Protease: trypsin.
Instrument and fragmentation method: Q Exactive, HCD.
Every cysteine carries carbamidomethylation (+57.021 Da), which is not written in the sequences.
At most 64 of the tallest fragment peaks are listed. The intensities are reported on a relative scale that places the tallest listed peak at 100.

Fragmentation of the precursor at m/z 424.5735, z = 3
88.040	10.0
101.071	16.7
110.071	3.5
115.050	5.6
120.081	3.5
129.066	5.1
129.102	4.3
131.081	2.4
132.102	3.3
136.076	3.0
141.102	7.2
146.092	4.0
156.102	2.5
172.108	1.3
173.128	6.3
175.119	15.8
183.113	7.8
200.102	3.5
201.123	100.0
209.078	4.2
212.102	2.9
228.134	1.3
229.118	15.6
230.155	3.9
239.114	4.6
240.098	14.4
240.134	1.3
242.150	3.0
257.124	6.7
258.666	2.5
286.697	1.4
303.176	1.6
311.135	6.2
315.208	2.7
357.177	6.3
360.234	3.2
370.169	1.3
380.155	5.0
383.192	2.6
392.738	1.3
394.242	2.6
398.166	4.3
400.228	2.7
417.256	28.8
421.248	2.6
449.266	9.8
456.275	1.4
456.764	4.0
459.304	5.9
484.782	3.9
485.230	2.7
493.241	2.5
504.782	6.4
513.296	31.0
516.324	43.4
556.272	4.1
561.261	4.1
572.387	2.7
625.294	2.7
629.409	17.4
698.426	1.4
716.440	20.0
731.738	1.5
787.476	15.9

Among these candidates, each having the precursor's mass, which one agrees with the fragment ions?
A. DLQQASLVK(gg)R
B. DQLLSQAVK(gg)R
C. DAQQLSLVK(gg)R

It is A, DLQQASLVK(gg)R.

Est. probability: 0.99
Interpreted peaks: 88.04 [a1], 101.07 [immonium Q], 172.11 [internal QA-28], 175.12 [y1], 200.10 [internal QA], 201.12 [a2], 229.12 [b2], 242.15 [internal LQ], 257.12 [internal QQ], 258.67 [y3^2+], 315.21 [y4^2+], 357.18 [b3], 394.24 [y6^2+], 400.23 [y2-17], 417.26 [y2], 449.27 [y7-18^2+], 485.23 [b4], 513.30 [y8-18^2+], 516.32 [y3], 556.27 [b5], 625.29 [b6-18], 629.41 [y4], 698.43 [y5-18], 716.44 [y5], 787.48 [y6]